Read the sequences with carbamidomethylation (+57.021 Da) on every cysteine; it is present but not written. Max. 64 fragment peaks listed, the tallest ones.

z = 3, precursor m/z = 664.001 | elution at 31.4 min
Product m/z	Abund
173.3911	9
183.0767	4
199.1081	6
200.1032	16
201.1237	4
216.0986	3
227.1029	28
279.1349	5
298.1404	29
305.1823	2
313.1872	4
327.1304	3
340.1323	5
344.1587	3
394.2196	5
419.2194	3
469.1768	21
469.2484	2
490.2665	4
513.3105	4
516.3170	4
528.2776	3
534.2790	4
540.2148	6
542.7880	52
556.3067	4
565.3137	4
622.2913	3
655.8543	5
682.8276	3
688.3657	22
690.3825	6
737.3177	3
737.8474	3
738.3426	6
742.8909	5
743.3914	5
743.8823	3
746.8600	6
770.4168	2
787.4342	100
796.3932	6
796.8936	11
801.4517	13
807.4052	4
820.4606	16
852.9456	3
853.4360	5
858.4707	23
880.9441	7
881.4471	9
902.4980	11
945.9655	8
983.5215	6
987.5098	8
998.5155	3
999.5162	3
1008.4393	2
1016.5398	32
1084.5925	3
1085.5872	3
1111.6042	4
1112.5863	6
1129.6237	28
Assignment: VGELVQLDKGDVDFDGQR
Assignment confidence: highly likely, 90%
Modifications: none
Theoretical neutral mass: 1988.9803 Da
Intensity explained: 8%
Cleavages seen: 8 of 17
Source protein: Tyrosine recombinase XerC (xerC2, A0A0D8FWF4)
Location: 156-173
Observed mass: 1988.981 Da
Order not shown by the fragments: G2-E3, L7-K9, G10-V12, F14-R18
What each peak is: {"y5": 622.29, "y12^2+": 682.83, "y6": 737.32, "y13-H2O^2+": 737.85, "y13-NH3^2+": 738.34, "y13^2+": 746.86, "y14^2+": 796.39, "y14^2+ 13C": 796.89, "y15^2+": 852.95, "y17^2+": 945.97, "y9": 1008.44}
Probably co-isolated: AQINTIGDLVER, 2+, precursor 664.86. Ions: b2 200.10, b3 313.19, y4 516.32, b5 528.28, y6 688.37, y7 801.45, y8 902.50, y9 1016.54, y10 1129.62

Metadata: In terms of species, the sample is from Ferrimicrobium acidiphilum DSM 19497. Recorded for this sample: run type: fraction series; strain: DSM 19497; material: cells; fraction: basic reverse phase fraction 07. Digestion of the proteins employed trypsin. MS instrument: Orbitrap Fusion | fragmentation: HCD.